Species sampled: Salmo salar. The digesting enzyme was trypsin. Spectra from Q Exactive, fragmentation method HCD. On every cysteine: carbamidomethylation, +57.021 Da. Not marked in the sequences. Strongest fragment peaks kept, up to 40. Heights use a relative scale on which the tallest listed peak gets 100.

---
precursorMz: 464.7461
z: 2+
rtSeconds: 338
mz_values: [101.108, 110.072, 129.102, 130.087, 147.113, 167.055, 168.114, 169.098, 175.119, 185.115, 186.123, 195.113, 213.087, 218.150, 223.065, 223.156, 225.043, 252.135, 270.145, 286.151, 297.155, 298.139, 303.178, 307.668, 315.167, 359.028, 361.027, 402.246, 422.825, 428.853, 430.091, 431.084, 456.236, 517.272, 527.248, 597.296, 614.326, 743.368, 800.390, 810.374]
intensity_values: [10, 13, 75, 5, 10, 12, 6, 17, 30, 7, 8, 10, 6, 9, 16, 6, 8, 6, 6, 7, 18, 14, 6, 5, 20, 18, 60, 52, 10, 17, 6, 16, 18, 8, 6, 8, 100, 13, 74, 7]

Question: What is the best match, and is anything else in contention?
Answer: KGEPDVQR - 0.99

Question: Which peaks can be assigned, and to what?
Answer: 175.119 = y1, 303.178 = y2, 402.246 = y3, 517.272 = y4, 614.326 = y5, 307.668 = y5^2, 743.368 = y6, 800.390 = y7, 186.123 = b2, 315.167 = b3, 527.248 = b5, 286.151 = y2-17, 597.296 = y5-17, 168.114 = b2-18, 169.098 = b2-17, 297.155 = b3-18, 298.139 = b3-17, 101.108 = a1, 456.236 = p-17^2, 213.087 = PD internal

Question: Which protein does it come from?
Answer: Complement C3 (LOC106595495, A0A1S3QRL5), residues 1522 to 1529; number of other genes with the same peptide: 2.

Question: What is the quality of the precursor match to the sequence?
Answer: The expected m/z is 464.7460, making the error +0.3 ppm.

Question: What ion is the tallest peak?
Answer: The annotation at m/z 614.326 is y5, which stands for the last 5 residues (PDVQR), charge 1+.